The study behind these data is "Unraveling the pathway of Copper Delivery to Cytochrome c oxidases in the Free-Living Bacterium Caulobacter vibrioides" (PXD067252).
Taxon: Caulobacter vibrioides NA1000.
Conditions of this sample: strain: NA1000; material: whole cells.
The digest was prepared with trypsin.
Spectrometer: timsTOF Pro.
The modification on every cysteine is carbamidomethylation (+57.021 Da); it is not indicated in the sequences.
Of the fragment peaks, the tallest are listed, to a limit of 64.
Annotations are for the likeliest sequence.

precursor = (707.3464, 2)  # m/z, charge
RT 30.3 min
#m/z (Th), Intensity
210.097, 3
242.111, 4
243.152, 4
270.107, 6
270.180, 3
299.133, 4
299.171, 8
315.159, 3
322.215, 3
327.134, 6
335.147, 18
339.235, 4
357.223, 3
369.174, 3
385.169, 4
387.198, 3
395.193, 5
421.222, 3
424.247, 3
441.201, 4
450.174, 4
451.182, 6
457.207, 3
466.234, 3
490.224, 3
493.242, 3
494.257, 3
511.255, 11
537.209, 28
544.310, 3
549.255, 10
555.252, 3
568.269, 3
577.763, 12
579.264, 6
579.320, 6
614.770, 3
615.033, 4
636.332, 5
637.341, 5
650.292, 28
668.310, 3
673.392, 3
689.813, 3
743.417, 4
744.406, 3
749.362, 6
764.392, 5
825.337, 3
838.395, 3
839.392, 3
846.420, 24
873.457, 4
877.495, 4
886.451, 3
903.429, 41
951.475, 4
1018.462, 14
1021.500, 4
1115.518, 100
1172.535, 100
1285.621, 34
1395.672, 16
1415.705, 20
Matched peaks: 270.107 (int. GPD), 299.171 (b4), 335.147 (y2), 369.174 (int. DGPV), 450.174 (y3), 493.242 (b6-H2O), 511.255 (b6), 537.209 (y4), 549.255 (y10-H2O++), 568.269 (b7), 577.763 (y11-H2O++), 650.292 (y5), 749.362 (y6), 764.392 (b9), 846.420 (y7), 903.429 (y8), 1018.462 (y9), 1115.518 (y10), 1172.535 (y11), 1285.621 (y12)
Putative peptide: GAIGPDGPVLSDCR, 99%
Error: +4.5 ppm; Intensity explained: 71%; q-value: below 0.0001; Source protein: HTH LytTR-type domain-containing protein (CC_0551, Q9AAP5); Protein positions: 71-84; Taxon: Caulobacter vibrioides; Measured neutral mass: 1412.678 Da; Order not shown by the fragments: G1-A2, C13-R14